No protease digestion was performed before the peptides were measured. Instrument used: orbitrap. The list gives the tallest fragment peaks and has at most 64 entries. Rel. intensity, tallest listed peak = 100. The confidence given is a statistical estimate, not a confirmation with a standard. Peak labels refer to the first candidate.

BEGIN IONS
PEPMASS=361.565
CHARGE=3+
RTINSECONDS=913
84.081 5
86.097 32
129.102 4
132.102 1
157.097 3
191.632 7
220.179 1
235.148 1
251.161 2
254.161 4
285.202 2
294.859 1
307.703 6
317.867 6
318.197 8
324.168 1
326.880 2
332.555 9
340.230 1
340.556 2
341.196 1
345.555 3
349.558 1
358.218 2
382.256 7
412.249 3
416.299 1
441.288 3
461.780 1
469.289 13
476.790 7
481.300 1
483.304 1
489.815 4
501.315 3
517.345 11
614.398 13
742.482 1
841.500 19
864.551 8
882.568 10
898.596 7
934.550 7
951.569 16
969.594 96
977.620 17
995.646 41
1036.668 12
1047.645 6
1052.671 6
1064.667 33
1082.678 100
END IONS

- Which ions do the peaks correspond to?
  y1 (132.102) | y3 (416.299) | y4 (517.345) | y5 (614.398) | y5++ (307.703) | y7 (898.596) | y8 (995.646) | y8+++ (332.555) | b3 (341.196) | b4 (469.289) | b4++ (235.148) | b7++ (412.249) | y7-NH3++ (441.288) | y8-NH3++ (489.815) | b3-NH3 (324.168) | b8-NH3 (934.550) | a2 (157.097) | precursor (1082.678) | PRK internal (382.256) | RKPT internal (483.304) | Imm-K-NH3 (84.081) | Imm-L/I (86.097)

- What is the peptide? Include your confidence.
    SPRKPTRKI, secure, 99%